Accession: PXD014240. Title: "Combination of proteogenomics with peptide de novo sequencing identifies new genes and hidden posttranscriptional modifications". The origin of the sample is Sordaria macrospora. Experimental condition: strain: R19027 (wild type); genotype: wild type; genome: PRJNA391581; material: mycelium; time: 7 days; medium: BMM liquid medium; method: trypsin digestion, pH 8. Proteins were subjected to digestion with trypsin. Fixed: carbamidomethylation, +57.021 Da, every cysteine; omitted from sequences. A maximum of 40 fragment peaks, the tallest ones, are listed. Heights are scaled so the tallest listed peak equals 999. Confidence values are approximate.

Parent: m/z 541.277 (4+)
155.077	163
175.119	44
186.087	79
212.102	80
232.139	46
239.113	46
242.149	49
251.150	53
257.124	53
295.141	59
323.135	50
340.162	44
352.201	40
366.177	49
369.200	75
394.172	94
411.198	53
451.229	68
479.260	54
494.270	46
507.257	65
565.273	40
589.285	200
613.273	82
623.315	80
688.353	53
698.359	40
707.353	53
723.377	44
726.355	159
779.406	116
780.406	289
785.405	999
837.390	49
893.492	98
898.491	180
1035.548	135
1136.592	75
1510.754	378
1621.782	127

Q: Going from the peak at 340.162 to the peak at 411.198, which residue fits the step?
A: The gap is 71.036, which matches alanine (A), residue mass 71.037.

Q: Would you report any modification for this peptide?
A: No, there is none to report.

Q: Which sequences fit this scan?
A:
#1 GPANALQPNYTHLPVGYHGR [99%]

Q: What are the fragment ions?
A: y1 = 175.119 | internal-AN = 186.087 | internal-PN = 212.102 | y2 = 232.139 | internal-TH = 239.113 | internal-LQ = 242.149 | internal-HL = 251.150 | internal-ANA = 257.124 | b4-NH3 = 323.135 | b4 = 340.162 | y3 = 369.200 | b5-NH3 = 394.172 | b5 = 411.198 | b6-NH3 = 507.257 | y5 = 589.285 | internal-PNYTH = 613.273 | y6 = 688.353 | y12(2+) = 707.353 | internal-PNYTHL = 726.355 | y7 = 785.405 | y8 = 898.491 | y9 = 1035.548 | y10 = 1136.592 | y13 = 1510.754 | y14-NH3 = 1621.782

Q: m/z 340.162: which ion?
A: m/z: 340.162 | Ion: b4 | Description: the first 4 residues (GPAN), charge 1+

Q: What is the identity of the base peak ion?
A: It is y7 at m/z 785.405: the last 7 residues (PVGYHGR), charge 1+.